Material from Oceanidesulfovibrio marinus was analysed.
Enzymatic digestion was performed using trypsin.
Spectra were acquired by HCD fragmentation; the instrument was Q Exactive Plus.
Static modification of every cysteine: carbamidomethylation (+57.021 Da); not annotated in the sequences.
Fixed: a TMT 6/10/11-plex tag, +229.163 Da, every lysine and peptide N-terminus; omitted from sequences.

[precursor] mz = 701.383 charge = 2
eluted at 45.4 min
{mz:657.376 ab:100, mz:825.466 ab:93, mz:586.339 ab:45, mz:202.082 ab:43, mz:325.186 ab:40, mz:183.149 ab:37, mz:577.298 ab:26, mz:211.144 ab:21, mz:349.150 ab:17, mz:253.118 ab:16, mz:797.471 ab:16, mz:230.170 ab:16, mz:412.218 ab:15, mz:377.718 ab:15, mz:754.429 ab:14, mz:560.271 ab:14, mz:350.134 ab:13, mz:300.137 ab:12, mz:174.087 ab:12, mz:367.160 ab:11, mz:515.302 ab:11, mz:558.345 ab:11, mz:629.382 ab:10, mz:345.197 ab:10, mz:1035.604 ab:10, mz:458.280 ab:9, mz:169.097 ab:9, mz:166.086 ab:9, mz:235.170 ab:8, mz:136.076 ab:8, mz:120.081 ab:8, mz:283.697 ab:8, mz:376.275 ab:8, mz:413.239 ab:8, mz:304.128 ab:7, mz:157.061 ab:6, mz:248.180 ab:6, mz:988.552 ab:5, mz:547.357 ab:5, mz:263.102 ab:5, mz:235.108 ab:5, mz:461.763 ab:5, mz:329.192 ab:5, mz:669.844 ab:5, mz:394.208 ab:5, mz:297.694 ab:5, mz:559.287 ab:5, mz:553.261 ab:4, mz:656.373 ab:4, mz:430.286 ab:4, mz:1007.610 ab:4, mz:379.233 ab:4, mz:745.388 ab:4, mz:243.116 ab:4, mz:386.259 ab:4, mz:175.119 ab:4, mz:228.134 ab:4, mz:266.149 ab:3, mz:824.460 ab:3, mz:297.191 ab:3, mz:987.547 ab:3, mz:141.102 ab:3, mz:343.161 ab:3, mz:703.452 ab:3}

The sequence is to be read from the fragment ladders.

The precursor sits at m/z 701.383 with charge 2+, so the neutral mass is 1400.751 Da.

y series, read from the C-terminus, starting from water plus a proton (19.018):
y1 166.086: +147.068 = F
y2 253.118: +87.032 = S
y3 367.160: +114.042 = N
y5 577.298: +210.138 = possibly L/I + P (order not shown)
y7 745.388: +168.090 = possibly A + P (order not shown)
From the end of the y ladder to the whole peptide (MH+): 656.37 = a gap (residues unknown)

b series from the N-terminal end, starting value H+ (1.007):
b1 345.197: +344.190 = D with the terminal +229.16
b2 458.280: +113.083 = L/I
b3 515.302: +57.022 = G
b4 586.339: +71.037 = A
b5 657.376: +71.037 = A
b6 754.429: +97.053 = P
b7 825.466: +71.037 = A
b9 1035.604: +210.138 = possibly L/I + P (order not shown)
Going from the last b ion to the whole peptide (MH+ minus water): 348.14 = a gap (residues unknown)

Result: DLGAAPA[210.138]NSF, incomplete where a mass is shown. Each L may be isoleucine.

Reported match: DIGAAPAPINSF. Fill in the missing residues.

PI accounts for the 210.138 gap (calc. 210.137).
Calculated mass 1400.750 Da; observed 1400.751 Da.

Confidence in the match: 99%
Assignments:
- 120.081: imm(F)
- 141.102: internal AP-CO
- 166.086: y1
- 169.097: internal AP
- 174.087: internal NS-CO
- 183.149: internal PI-CO
- 202.082: internal NS
- 211.144: internal PI
- 228.134: internal IN
- 230.170: cleaved tag
- 235.108: y2-H2O
- 253.118: y2
- 266.149: internal PAP
- 325.186: internal PIN
- 345.197: b1
- 349.150: y3-H2O
- 350.134: y3-NH3
- 367.160: y3
- 379.233: internal PAPI
- 412.218: internal PINS
- 430.286: a2
- 458.280: b2
- 515.302: b3
- 558.345: a4
- 559.287: y5-H2O
- 560.271: y5-NH3
- 577.298: y5
- 586.339: b4
- 629.382: a5
- 657.376: b5
- 745.388: y7
- 754.429: b6
- 797.471: a7
- 825.466: b7
- 1007.610: a9
- 1035.604: b9